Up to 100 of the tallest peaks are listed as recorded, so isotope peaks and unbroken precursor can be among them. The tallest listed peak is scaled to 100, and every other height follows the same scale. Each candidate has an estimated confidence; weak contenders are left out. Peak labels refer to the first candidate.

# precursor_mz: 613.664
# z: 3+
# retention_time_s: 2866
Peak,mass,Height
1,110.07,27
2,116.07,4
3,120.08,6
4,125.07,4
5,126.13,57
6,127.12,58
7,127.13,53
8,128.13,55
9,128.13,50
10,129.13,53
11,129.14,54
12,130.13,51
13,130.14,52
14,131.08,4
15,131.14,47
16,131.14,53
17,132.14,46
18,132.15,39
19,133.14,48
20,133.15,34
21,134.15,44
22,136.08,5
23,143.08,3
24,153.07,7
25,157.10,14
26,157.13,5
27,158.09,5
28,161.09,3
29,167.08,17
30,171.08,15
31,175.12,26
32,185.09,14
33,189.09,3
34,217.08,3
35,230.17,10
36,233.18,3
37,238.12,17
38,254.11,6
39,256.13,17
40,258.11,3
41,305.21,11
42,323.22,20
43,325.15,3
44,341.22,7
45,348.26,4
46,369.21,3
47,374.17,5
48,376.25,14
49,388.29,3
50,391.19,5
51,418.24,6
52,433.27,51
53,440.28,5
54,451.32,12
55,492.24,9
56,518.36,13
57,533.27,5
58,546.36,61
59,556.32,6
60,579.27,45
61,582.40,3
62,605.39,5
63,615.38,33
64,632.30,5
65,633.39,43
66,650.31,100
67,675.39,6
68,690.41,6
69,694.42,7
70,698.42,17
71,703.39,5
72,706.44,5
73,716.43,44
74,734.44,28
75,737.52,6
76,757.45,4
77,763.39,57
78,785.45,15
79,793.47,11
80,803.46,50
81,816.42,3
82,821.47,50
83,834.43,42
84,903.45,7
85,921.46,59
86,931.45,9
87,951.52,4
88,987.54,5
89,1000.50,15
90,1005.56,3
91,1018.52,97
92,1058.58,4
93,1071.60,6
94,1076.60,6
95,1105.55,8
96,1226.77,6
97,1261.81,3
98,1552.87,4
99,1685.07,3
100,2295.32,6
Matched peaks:
175.12	y1
391.19	y3
492.24	y4
579.27	y5
650.31	y6
763.39	y7
834.43	y8
921.46	y9
1018.52	y10
1105.55	y11
376.25	b1
433.27	b2
546.36	b3
633.39	b4
734.44	b5
821.47	b6
1005.56	b8
1076.60	b9
158.09	y1-17
374.17	y3-17
632.30	y6-18
816.42	y8-18
903.45	y9-18
1000.50	y10-18
615.38	b4-18
716.43	b5-18
803.46	b6-18
987.54	b8-18
1058.58	b9-18
348.26	a1
518.36	a3
605.39	a4
706.44	a5
793.47	a6
157.10	int SP-28
161.09	int ST-28
167.08	int SP-18
171.08	int ST-18
185.09	int SP
189.09	int ST
217.08	int SE
238.12	int PSA-18
256.13	int PSA
369.21	int PSAI
305.21	cleaved tag
126.13	tag reporter
127.12	tag reporter
127.13	tag reporter
128.13	tag reporter
128.13	tag reporter
129.13	tag reporter
129.14	tag reporter
130.13	tag reporter
130.14	tag reporter
131.14	tag reporter
131.14	tag reporter
132.14	tag reporter
132.15	tag reporter
133.14	tag reporter
133.15	tag reporter
134.15	tag reporter
Top candidate: (tmtpro)-AGLSTSPSAIASTSER (0.99)
Mods: a TMTpro tag on the N-terminus | Monoisotopic mass: 1837.9706 Da | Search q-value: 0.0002 | Species: Rattus norvegicus | Order not shown by the fragments: S14-E15

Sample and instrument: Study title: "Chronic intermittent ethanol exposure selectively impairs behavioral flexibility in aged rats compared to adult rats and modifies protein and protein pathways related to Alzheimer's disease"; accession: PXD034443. Sample: Rattus norvegicus. Conditions of this sample: material: hippocampus; time: young adult (8 weeks old at start); tmt mix: ethanol gavage and water gavage rats; fraction: 23. Digestion protease: trypsin. The mass spectrometer was Q Exactive HF.